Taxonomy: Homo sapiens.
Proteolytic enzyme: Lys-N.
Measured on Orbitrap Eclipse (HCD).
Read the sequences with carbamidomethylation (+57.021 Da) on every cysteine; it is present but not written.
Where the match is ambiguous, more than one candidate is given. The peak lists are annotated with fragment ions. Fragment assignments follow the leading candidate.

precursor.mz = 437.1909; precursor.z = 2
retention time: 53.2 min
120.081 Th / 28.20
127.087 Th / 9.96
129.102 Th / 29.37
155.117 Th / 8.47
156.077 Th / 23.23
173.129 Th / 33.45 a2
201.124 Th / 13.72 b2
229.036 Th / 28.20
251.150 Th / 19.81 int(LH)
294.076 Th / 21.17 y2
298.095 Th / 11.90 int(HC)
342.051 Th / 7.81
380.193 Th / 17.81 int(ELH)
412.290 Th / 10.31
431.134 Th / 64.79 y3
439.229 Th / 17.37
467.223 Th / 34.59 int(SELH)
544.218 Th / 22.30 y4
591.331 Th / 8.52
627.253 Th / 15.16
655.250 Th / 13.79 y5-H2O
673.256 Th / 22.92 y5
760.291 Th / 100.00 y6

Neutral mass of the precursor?
A neutral mass of 872.367 Da follows from (m/z − 1.00728) × 2.

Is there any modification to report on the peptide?
No modifications to list.

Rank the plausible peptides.
LSELHCD
Match probability: 98%